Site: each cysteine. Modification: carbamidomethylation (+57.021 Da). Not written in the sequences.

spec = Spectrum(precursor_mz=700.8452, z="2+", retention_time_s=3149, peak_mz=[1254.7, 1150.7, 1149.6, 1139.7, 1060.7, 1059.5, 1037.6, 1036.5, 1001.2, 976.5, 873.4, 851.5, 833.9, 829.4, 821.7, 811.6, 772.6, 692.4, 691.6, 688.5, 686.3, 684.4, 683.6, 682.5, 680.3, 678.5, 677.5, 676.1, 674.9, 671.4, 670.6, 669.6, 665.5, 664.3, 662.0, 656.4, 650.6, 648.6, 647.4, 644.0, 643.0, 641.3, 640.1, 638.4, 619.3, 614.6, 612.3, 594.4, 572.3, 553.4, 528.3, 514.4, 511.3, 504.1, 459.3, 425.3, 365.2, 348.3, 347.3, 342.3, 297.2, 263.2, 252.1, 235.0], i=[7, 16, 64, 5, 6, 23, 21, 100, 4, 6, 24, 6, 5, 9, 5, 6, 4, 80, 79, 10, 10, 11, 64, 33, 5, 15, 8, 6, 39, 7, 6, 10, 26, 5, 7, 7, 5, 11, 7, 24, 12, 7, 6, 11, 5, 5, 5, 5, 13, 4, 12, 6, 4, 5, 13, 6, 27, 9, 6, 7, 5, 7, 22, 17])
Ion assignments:
- 425.3: y3
- 572.3: y4
- 671.4: y5
- 772.6: y6
- 873.4: y7
- 1036.5: y8
- 1149.6: y9
- 644.0: y10(2+)
- 252.1: b2
- 365.2: b3
- 528.3: b4
- 829.4: b7
- 976.5: b8
- 1139.7: b9
- 1254.7: b10
- 235.0: b2-NH3
- 347.3: b3-H2O
- 348.3: b3-NH3
- 511.3: b4-NH3
- 612.3: b5-NH3
- 691.6: prec-H2O(2+)
- 1037.6: y8 isotope
- 1150.7: y9 isotope
Candidate: NHIYTTVFYDK
ID confidence: confident
Formula: C66H93N15O19 | Calculated mass: 1399.6772 Da | Bond coverage: 10 of 10 | Source protein: Uncharacterized protein (NWMN_1250, A0A0H3KG93) | Location: 119-129 | Organism: Staphylococcus aureus | Measured neutral mass: 1399.676 Da

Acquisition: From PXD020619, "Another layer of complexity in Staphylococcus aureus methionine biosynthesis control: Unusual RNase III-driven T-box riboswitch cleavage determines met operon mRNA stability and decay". Taxonomy: Staphylococcus aureus subsp. aureus str. Newman. Conditions of this sample: strain: Newman; material: cells; medium: chemically defined medium without methionine; treatment: methionine addition after methionine deprivation; dose: 10 mM methionine; time: 60 min after methionine addition; method: Orbitrap Elite, label-free. The protein sample was treated with trypsin for digestion. The peptide ions were fragmented by CID. MS2 resolution: low (0.5 m/z tolerance).